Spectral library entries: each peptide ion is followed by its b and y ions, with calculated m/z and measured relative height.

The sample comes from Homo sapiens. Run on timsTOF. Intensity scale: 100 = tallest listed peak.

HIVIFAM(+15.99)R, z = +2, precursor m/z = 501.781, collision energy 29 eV
251.150;33 <b2>,
350.219;28 <b3>,
463.303;36 <b4>,
540.260;33 <y4>,
610.371;35 <b5>,
653.344;32 <y5>,
752.412;100 <y6>,
865.496;35 <y7>

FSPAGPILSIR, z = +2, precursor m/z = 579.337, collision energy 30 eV
375.235;31 <y3>,
403.198;34 <b4>,
460.219;19 <b5>,
488.319;36 <y4>,
601.403;37 <y5>,
698.456;68 <y6>,
755.477;92 <y7>,
783.440;19 <b8>,
826.515;40 <y8>,
923.567;100 <y9>,
1010.599;28 <y10>

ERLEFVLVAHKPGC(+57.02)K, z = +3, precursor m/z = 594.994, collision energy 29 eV
399.208;40 <y7++>,
444.253;57 <b7++>,
448.742;99 <y8++>,
461.218;81 <y4>,
493.787;16 <b8++>,
505.284;73 <y9++>,
528.278;65 <b4>,
589.313;41 <y5>,
661.883;70 <b11++>,
675.346;67 <b5>,
726.372;61 <y6>,
774.414;65 <b6>,
797.409;82 <y7>,
818.935;66 <b14++>,
887.499;100 <b7>,
896.477;27 <y8>,
986.567;36 <b8>,
1057.604;56 <b9>

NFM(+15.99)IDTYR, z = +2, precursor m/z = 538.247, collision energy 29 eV
262.119;45 <b2>,
409.154;29 <b3>,
439.230;45 <y3>,
554.257;100 <y4>,
667.341;41 <y5>,
814.376;56 <y6>,
961.445;16 <y7>

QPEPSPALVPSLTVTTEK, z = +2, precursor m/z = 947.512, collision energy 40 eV
478.251;84 <y4>,
577.319;62 <y5>,
636.299;100 <b6>,
707.336;59 <b7>,
791.451;72 <y7>,
878.483;52 <y8>,
975.536;85 <y9>,
1074.604;88 <y10>,
1187.688;39 <y11>,
1258.725;41 <y12>,
1355.778;39 <y13>,
1539.863;16 <y15>

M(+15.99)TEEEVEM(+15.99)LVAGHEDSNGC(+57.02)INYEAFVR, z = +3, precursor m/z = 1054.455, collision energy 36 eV
507.176;82 <b4>,
636.218;55 <b5>,
784.399;76 <y6>,
934.405;100 <y16++>,
1011.526;92 <y8>,
1019.458;30 <y18++>,
1075.919;67 <b19++>,
1223.517;36 <b10>,
1263.573;25 <y22++>,
1328.094;65 <y23++>,
1392.616;43 <y24++>,
1457.137;55 <y25++>,
1488.635;56 <b13>,
1507.661;60 <y26++>

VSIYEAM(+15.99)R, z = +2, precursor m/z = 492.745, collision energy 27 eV
393.191;69 <y3>,
522.234;35 <y4>,
685.297;100 <y5>,
798.381;68 <y6>,
885.413;90 <y7>

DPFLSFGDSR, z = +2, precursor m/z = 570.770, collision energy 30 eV
262.151;43 <y2>,
360.155;72 <b3>,
434.199;46 <y4>,
473.239;45 <b4>,
560.271;35 <b5>,
581.268;34 <y5>,
668.300;94 <y6>,
781.384;40 <y7>,
928.452;100 <y8>

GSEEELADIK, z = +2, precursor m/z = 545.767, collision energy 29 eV
260.197;31 <y2>,
375.224;36 <y3>,
403.146;31 <b4>,
446.261;100 <y4>,
559.345;17 <y5>,
645.273;32 <b6>,
688.388;19 <y6>,
817.430;26 <y7>,
946.473;14 <y8>

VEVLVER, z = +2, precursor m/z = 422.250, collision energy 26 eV
229.118;17 <b2>,
304.162;19 <y2>,
328.187;20 <b3>,
403.230;13 <y3>,
441.271;21 <b4>,
516.314;27 <y4>,
615.382;36 <y5>,
744.425;100 <y6>

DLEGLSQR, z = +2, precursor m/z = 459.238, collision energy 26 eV
229.118;3 <b2>,
303.178;2 <y2>,
358.161;2 <b3>,
390.210;20 <y3>,
415.182;4 <b4>,
503.294;8 <y4>,
528.266;1 <b5>,
560.315;83 <y5>,
615.298;1 <b6>,
689.358;100 <y6>,
802.442;1 <y7>

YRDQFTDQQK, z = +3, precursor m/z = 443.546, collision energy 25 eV
310.156;15 <y5++>,
403.230;17 <y3>,
435.199;18 <b3>,
518.257;22 <y4>,
563.257;100 <b4>,
583.283;30 <y9++>,
619.305;38 <y5>,
710.326;11 <b5>,
766.373;13 <y6>,
926.400;17 <b7>